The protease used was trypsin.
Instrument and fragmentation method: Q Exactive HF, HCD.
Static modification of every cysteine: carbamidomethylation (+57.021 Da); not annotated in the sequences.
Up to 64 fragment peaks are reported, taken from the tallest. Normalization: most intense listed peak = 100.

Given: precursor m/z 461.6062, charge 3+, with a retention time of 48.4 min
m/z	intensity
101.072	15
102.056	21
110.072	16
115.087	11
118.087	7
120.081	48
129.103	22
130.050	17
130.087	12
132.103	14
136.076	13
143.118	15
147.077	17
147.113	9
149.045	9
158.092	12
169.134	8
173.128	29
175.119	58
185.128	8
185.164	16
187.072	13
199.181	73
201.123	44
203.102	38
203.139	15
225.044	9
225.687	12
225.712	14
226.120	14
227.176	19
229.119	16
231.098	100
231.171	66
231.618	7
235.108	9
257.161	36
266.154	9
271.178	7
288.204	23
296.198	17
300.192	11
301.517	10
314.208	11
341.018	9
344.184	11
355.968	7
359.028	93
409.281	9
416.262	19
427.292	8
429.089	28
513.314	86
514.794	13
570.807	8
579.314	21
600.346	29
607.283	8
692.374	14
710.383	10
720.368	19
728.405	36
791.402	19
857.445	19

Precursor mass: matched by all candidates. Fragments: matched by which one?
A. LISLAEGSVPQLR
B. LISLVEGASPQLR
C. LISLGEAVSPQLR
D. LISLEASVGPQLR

LISLVEGASPQLR, option B. Compare the matched b and y ions: 8 for A, 11 for B, 9 for C and 8 for D.

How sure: high, 99%
Assignments: 175.12 -> y1; 288.20 -> y2; 416.26 -> y3; 513.31 -> y4; 257.16 -> y4^2; 600.35 -> y5; 728.41 -> y7; 857.45 -> y8; 227.18 -> b2; 314.21 -> b3; 427.29 -> b4; 158.09 -> y1-NH3; 271.18 -> y2-NH3; 296.20 -> b3-H2O; 409.28 -> b4-H2O; 199.18 -> a2; 300.19 -> internal SLV; 101.07 -> Q immonium; 102.06 -> E immonium